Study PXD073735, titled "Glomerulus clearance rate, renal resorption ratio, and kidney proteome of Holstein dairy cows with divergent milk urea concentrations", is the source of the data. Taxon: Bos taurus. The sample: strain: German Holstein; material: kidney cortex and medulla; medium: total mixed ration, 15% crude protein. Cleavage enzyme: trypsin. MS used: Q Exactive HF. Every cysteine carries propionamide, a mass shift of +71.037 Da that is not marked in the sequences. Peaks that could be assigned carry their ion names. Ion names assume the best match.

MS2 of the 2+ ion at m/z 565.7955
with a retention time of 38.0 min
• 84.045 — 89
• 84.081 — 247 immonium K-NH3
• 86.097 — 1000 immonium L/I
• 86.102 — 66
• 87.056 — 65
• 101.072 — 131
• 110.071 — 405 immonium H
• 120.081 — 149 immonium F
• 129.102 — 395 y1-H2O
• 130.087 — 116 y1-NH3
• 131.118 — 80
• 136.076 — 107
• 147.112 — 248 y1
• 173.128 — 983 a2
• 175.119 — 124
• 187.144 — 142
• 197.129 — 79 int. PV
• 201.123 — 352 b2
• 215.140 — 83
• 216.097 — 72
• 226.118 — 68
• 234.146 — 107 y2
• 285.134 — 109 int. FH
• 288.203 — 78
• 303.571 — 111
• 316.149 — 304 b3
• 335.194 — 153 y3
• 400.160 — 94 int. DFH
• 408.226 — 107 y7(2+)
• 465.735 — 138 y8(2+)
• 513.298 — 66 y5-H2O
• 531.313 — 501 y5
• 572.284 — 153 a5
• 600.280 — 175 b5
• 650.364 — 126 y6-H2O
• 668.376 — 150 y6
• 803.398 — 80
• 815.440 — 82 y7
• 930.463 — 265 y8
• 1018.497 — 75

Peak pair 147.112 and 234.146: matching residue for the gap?
The step is 87.034; serine (S) has residue mass 87.032 and matches it.

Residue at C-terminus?
Lysine (K).

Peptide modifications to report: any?
No, none.

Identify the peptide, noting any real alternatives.
SLDFHPVTSK
Confidence: 99%
Also possible: nothing close